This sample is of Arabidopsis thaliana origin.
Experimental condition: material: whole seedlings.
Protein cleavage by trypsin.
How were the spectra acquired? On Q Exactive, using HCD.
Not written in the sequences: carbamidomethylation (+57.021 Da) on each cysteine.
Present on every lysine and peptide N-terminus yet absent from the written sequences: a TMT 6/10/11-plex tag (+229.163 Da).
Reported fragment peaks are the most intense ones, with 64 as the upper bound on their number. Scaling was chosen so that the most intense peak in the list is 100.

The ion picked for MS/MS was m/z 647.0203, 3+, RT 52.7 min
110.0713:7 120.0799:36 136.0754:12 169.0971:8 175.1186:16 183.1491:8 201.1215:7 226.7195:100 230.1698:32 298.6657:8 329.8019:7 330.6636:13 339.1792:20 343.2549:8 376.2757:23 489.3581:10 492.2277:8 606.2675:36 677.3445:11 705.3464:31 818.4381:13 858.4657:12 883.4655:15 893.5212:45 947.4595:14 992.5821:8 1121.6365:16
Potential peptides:
* DM[+15.9949]NVIEVPTFLFIR: confident, 99%
Share of listed intensity explained: 53%; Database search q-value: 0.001
Ions assigned:
| m/z | ion |
|---|---|
| 120.0799 | imm(F) |
| 175.1186 | y1 |
| 230.1698 | tag ion |
| 492.2277 | b2 |
| 606.2675 | b3 |
| 677.3445 | a4 |
| 705.3464 | b4 |
| 818.4381 | b5 |
| 883.4655 | b6-64 |
| 893.5212 | y7 |
| 947.4595 | b6 |
| 992.5821 | y8 |
| 1121.6365 | y9 |